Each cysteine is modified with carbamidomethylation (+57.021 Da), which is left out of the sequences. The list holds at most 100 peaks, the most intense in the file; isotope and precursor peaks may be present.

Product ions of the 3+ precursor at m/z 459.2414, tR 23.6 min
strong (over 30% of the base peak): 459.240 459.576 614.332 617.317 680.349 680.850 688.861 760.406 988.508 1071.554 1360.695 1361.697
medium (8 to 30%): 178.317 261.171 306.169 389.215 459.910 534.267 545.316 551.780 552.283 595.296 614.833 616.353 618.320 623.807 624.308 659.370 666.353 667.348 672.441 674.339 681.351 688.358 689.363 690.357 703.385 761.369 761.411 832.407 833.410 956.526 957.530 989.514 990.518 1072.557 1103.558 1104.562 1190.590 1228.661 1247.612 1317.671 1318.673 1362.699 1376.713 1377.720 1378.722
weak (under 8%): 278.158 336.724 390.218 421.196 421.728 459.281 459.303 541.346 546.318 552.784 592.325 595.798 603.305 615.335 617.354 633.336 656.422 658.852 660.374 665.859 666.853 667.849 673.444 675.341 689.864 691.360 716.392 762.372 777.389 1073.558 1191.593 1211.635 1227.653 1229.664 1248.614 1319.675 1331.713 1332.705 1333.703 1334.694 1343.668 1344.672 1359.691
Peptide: LGSNRASGVPDRF, 99%
Elemental formula: C58H94N20O19 | Calculated mass: 1374.7004 Da | Matched intensity: 58% | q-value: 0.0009 | Protein: Immunoglobulin kappa variable 2D-28 (IGKV2D-28, P01615) | Precursor neutral mass: 1374.702 Da | Order not shown by the fragments: none
Peak identities:
* 459.240 = precursor+++
* 459.576 = precursor+++ 13C
* 760.406 = c8
* 1071.554 = c11
* 614.332 = c12++
* 617.317 = z5
* 988.508 = z9
* 989.514 = z9+H
* 389.215 = c4
* 614.833 = c12++ 13C
* 688.358 = precursor++
* 1072.557 = c11 13C
* 459.910 = precursor+++ 13C2
* 690.357 = y6
* 545.316 = c5
* 832.407 = z8
* 956.526 = c10
* 306.169 = z2
* 623.807 = z12++
* 616.353 = c6
* 1103.558 = z10+H
* 618.320 = z5 13C
* 761.369 = z7
* 703.385 = c7
* 1247.612 = z12+H
* 595.296 = z11++
* 761.411 = c8 13C
* 534.267 = y4
* 990.518 = z9+H 13C
* 957.530 = c10 13C
* 624.308 = z12++ 13C
* 833.410 = z8+H
* 1104.562 = z10+H 13C
* 551.780 = z10++
* 1190.590 = z11+H
* 691.360 = y6 13C
* 595.798 = z11++ 13C
* 633.336 = y5
* 615.335 = c12++ 13C2
* 1248.614 = z12+H 13C
* 1073.558 = c11 13C2
* 603.305 = y11++
* 421.728 = b9++
* 1191.593 = z11+H 13C
* 762.372 = z7 13C
* 421.196 = z3
* 546.318 = c5 13C
* 390.218 = c4 13C
* 777.389 = y7
* 617.354 = c6 13C
* 1227.653 = c12

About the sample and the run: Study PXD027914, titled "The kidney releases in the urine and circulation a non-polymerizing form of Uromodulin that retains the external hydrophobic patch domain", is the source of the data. The sample was prepared from Homo sapiens. Recorded for this sample: method: Orbitrap Fusion Lumos, chymotrypsin digest, EThcD. Protease: chymotrypsin. For these spectra the fragmentation method was EThcD.